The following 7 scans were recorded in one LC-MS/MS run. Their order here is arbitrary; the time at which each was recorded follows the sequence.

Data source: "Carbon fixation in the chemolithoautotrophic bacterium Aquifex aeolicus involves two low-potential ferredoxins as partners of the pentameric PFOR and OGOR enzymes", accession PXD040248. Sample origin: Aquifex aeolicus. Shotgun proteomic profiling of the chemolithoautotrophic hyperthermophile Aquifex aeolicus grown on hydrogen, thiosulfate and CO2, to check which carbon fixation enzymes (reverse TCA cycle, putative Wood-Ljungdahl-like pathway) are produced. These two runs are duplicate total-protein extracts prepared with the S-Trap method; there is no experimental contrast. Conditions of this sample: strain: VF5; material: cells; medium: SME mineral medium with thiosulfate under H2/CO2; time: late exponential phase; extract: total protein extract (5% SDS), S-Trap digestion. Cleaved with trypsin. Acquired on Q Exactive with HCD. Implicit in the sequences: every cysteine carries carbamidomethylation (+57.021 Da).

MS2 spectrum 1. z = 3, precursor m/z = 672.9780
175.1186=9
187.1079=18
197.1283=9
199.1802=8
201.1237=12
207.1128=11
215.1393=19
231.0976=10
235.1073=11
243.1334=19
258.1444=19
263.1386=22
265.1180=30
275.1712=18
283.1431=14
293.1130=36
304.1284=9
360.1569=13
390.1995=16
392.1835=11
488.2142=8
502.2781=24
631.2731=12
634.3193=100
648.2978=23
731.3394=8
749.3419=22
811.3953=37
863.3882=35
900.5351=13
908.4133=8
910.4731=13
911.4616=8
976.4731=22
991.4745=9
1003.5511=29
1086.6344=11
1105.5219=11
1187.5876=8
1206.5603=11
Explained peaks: y(2) +QK 275.1712; y(3) +D 390.1995; y(5) +PF 634.3193; y(6) +D 749.3419; y(7) +N 863.3882; y(8) +L 976.4731; y(9) +E 1105.5219; y(10) +T 1206.5603; b(2) +YE 293.1130; b(3) +V 392.1835; b(6) +ANA 648.2978; y(2)-NH3 258.1444; y(6)-H2O 731.3394; b(6)-NH3 631.2731; a(2) 265.1180; int(AY-CO) 207.1128; int(EL-CO) 215.1393; int(TE) 231.0976; int(AY) 235.1073; int(EL) 243.1334; int(DPF) 360.1569; int(PFDQ) 488.2142
Potential peptides:
  YEVANAYTELNDPFDQK (0.99)
tR = 127.0 min

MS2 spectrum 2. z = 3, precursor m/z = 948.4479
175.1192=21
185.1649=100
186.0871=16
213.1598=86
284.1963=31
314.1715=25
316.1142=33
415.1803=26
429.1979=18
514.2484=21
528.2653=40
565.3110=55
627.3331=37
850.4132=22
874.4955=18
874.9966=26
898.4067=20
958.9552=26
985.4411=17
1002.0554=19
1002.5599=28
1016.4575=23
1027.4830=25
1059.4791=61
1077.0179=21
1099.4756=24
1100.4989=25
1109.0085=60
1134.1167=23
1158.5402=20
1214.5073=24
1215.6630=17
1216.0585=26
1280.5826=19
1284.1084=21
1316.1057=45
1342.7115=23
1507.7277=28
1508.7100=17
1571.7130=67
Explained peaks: y(1) +R 175.1192; y(5) 565.3110; y(8) +AM[Oxidation]D 898.4067; y(9) +S 985.4411; y(10) +N 1099.4756; y(11) +D 1214.5073; y(14) +PLF 1571.7130; y(15)²⁺ +K 850.4132; y(19)²⁺ 1059.4791; y(20)²⁺ +V 1109.0085; y(21)²⁺ +V 1158.5402; y(22)²⁺ +D 1216.0585; y(23)²⁺ +E 1280.5826; y(24)²⁺ +A 1316.1057; b(2) +VL 213.1598; b(3) +A 284.1963; b(5) +ED 528.2653; b(6) +V 627.3331; y(19)-CH4SO²⁺ 1027.4830; y(20)-NH3²⁺ 1100.4989; a(2) 185.1649; int(LAE) 314.1715; int(AED) 316.1142; int(AEDV) 415.1803; int(LAED) 429.1979
Potential peptides:
  VLAEDVVSDTDKPLFDNSAM[Oxidation]DGYAVR (0.99)
tR = 126.6 min

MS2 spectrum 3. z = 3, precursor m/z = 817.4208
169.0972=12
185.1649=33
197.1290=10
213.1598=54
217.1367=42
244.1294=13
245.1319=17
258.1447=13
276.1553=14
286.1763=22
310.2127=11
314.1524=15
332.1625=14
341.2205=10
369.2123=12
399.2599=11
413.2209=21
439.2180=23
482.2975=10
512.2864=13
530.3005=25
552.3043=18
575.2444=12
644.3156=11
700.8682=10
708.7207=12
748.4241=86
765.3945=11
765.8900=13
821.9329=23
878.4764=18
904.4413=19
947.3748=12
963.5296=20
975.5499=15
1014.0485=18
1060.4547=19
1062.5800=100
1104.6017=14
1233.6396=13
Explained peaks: y(2) +EK 276.1553; y(3) +Y 439.2180; y(4) +L 552.3043; y(6) +PV 748.4241; y(8) +NI 975.5499; y(9) +E 1104.6017; y(10) +E 1233.6396; y(15)²⁺ 904.4413; b(2) +MI 245.1319; b(3) +S 332.1625; b(5) +VV 530.3005; y(2)-H2O 258.1447; b(3)-H2O 314.1524; b(4)-H2O 413.2209; b(5)-H2O 512.2864; a(2) 217.1367; int(PA) 169.0972; int(VI-CO) 185.1649; int(PV) 197.1290; int(VI) 213.1598; int(SVV) 286.1763; int(VIP) 310.2127; int(ISVV) 399.2599; int(PAYNE) 575.2444
Potential peptides:
  MISVVIPAYNEEENIPVLYEK (0.99)
tR = 137.6 min

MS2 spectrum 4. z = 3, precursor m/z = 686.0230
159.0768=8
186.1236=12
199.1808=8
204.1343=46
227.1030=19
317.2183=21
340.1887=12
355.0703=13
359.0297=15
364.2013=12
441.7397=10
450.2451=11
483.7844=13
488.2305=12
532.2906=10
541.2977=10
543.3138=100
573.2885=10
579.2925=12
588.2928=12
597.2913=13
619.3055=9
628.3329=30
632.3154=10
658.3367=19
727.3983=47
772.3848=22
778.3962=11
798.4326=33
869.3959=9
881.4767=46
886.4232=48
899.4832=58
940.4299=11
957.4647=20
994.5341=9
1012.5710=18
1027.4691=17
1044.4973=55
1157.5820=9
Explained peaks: y(2) +GK 204.1343; y(3) +I 317.2183; y(5) +PE 543.3138; y(6) +D 658.3367; y(7) +N 772.3848; y(8) +N 886.4232; y(9) +A 957.4647; y(10) +S 1044.4973; y(11) +I 1157.5820; y(11)²⁺ 579.2925; b(5) 628.3329; b(6) +V 727.3983; b(6)²⁺ 364.2013; b(7) +A 798.4326; b(8) +T 899.4832; b(8)²⁺ 450.2451; b(9) +I 1012.5710; y(2)-H2O 186.1236; y(8)-NH3 869.3959; y(9)-NH3 940.4299; y(10)-NH3 1027.4691; b(8)-H2O 881.4767; b(10)-H2O²⁺ 541.2977; int(SA) 159.0768; int(PE) 227.1030; int(PEI) 340.1887
Potential peptides:
  KEIEQVATISANNDPEIGK (0.99)
tR = 79.6 min

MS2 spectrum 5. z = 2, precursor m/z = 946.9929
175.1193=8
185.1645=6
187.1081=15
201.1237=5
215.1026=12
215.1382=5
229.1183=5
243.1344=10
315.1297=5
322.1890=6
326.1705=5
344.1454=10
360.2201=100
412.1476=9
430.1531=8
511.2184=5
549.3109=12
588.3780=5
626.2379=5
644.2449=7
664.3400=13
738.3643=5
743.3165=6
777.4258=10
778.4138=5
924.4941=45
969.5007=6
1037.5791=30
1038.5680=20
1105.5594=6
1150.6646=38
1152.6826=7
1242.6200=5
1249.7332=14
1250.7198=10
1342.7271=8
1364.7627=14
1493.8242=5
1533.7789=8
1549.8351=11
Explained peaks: y(1) +R 175.1193; y(2) +F 322.1890; y(4) +NI 549.3109; y(5) +D 664.3400; y(6) +I 777.4258; y(7) +F 924.4941; y(8) +I 1037.5791; y(9) +L 1150.6646; y(10) +V 1249.7332; y(11) +D 1364.7627; y(13) +GQ 1549.8351; b(2) +DV 215.1026; b(3) +E 344.1454; b(6) +GQD 644.2449; b(7) +V 743.3165; b(9) +LI 969.5007; b(5)-H2O 511.2184; b(6)-H2O 626.2379; a(2) 187.1081; int(VE-CO) 201.1237; int(VE) 229.1183; int(EGQ) 315.1297
Potential peptides:
  DVEGQDVLIFIDNIFR (0.99)
tR = 142.5 min

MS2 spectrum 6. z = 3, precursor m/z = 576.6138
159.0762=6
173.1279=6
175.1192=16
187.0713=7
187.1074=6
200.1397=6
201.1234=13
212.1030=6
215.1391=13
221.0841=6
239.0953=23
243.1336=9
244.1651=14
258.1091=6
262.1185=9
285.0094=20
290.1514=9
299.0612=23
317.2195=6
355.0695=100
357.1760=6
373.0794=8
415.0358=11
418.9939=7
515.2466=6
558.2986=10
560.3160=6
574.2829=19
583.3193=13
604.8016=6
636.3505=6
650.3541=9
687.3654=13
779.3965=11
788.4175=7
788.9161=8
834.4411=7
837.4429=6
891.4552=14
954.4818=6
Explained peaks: y(2) +PK 244.1651; y(5) +SEN 574.2829; y(6) +L 687.3654; y(7) +F 834.4411; y(8) +G 891.4552; y(11)²⁺ +PGY 604.8016; b(2) +AD 187.0713; b(3) +A 258.1091; b(4) +V 357.1760; a(2) 159.0762
Potential peptides:
  ADAVYPGYGFLSENPK (0.99)
tR = 119.3 min

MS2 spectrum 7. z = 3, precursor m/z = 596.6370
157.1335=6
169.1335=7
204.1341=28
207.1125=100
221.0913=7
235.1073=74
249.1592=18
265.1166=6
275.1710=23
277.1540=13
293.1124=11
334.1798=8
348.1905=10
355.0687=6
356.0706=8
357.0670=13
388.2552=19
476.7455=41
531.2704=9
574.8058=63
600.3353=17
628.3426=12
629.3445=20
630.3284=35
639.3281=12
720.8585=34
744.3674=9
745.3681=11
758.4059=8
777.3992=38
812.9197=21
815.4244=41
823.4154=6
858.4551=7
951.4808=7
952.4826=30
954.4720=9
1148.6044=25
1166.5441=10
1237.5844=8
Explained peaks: y(2) +GK 204.1341; y(3) +A 275.1710; y(4) +I 388.2552; y(6) +PD 600.3353; y(8) +SA 758.4059; y(9) +G 815.4244; y(10) +H 952.4826; y(10)²⁺ 476.7455; y(12) +PV 1148.6044; y(12)²⁺ 574.8058; y(13)²⁺ +E 639.3281; y(14)²⁺ +Y 720.8585; y(15)²⁺ +L 777.3992; y(16)²⁺ +A 812.9197; b(2) +YA 235.1073; b(3) +L 348.1905; a(2) 207.1125; int(LY-CO) 249.1592; int(YE-CO) 265.1166; int(LY) 277.1540; int(YE) 293.1124
Potential peptides:
  YALYEPVHGSAPDIAGK (0.99)
tR = 91.0 min